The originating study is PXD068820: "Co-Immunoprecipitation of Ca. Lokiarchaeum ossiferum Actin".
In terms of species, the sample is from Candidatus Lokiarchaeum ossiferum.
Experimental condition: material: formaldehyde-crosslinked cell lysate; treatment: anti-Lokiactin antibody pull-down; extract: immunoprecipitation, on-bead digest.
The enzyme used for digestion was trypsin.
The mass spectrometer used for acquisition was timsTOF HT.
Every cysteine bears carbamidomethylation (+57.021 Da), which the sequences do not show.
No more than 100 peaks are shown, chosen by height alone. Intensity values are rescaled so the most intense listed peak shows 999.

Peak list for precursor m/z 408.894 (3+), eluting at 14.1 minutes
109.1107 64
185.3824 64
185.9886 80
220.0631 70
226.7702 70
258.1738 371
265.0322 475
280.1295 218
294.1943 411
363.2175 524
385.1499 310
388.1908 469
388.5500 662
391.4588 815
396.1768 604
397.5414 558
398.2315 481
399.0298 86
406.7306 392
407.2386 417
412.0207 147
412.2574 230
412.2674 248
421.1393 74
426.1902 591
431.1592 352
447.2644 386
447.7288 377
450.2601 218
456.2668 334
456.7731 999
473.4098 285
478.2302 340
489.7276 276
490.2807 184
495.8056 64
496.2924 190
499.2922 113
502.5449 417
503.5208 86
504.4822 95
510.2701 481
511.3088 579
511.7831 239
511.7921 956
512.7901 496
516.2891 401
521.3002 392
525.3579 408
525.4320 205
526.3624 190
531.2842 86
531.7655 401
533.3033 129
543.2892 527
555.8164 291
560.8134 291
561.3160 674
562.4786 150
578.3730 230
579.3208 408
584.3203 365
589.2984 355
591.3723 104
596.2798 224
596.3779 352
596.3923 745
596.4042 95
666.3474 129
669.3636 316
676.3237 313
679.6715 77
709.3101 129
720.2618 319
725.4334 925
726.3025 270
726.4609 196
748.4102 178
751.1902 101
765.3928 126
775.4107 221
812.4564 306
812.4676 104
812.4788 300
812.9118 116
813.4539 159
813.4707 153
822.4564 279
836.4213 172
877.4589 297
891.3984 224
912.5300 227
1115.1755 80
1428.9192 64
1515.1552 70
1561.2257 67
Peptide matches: {"NAQVSEAIHKK": "almost certain"}
PTMs: none
Chemical formula: C52H89N17O17
Monoisotopic mass: 1223.6622 Da
Matched intensity: 17%
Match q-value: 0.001
From protein: Band 7 domain-containing protein (NEF87_004764, A0ABY6I1A3)
Taxon: Candidatus Lokiarchaeum
Assignments:
y6	725.4334
y5	596.3923
y6++	363.2175
y4	525.3579
y7++	406.7306
y8-H2O++	447.2644
y8++	456.2668
y10++	555.8164
y3	412.2674
y9-NH3++	511.7831
y4 isotope	526.3624
y7	812.4676